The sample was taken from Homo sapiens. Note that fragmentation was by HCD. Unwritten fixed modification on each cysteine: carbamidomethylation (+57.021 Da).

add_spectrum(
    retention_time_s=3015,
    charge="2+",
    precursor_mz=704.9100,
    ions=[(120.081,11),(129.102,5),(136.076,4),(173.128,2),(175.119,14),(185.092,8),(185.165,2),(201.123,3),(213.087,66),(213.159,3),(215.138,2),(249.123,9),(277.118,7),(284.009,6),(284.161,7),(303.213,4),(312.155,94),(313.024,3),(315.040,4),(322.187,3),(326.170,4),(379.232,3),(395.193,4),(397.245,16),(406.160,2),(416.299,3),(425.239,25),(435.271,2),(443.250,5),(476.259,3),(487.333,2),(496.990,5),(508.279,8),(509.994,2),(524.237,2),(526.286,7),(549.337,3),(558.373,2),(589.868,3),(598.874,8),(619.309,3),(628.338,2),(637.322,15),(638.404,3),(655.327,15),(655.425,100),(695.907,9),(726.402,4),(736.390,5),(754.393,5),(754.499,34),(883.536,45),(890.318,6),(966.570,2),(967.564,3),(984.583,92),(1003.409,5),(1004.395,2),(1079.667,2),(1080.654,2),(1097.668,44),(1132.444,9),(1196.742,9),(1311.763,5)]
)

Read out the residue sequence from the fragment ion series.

Precursor at m/z 704.9100 and 2+, hence neutral mass 1407.805 Da.

We read the y series from the C-terminus, starting from water plus a proton (19.018):
y1 175.119: +156.101 = R
y2 303.213: +128.094 = K
y3 416.299: +113.086 = L/I
y4 487.333: +71.034 = A
y5 558.373: +71.040 = A
y6 655.425: +97.052 = P
y7 754.499: +99.074 = V
y8 883.536: +129.037 = E
y9 984.583: +101.047 = T
y10 1097.668: +113.085 = L/I
y11 1196.742: +99.074 = V
y12 1311.763: +115.021 = D
Last y -> MH+ (whole peptide): 97.05 = P

The b ions, taken from the N-terminus, build up from a proton (1.007):
b2 213.087: +212.080 = a mass that would fit D + P
b3 312.155: +99.068 = V
b4 425.239: +113.084 = L/I
b5 526.286: +101.047 = T
b6 655.327: +129.041 = E
b7 754.393: +99.066 = V

The spectrum is assigned to PDVLTEVPAALKR, calculated mass 1407.809 Da. These steps cannot tell L from I.

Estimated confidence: 99%
Ion assignments:
m/z 175.119: y1
m/z 185.092: a2
m/z 185.165: int. VL-CO
m/z 213.087: b2
m/z 213.159: int. VL
m/z 215.138: int. LT
m/z 284.161: a3
m/z 303.213: y2
m/z 312.155: b3
m/z 326.170: int. EVP
m/z 397.245: a4
m/z 416.299: y3
m/z 425.239: b4
m/z 443.250: int. VLTE
m/z 487.333: y4
m/z 508.279: b5-H2O
m/z 526.286: b5
m/z 549.337: y10^2
m/z 558.373: y5
m/z 589.868: y11-H2O^2
m/z 598.874: y11^2
m/z 637.322: b6-H2O
m/z 638.404: y6-NH3
m/z 655.327: b6
m/z 655.425: y6
m/z 695.907: p-H2O^2
m/z 726.402: a7
m/z 736.390: b7-H2O
m/z 754.393: b7
m/z 754.499: y7
m/z 883.536: y8
m/z 966.570: y9-H2O
m/z 967.564: y9-NH3
m/z 984.583: y9
m/z 1079.667: y10-H2O
m/z 1097.668: y10
m/z 1196.742: y11
m/z 1311.763: y12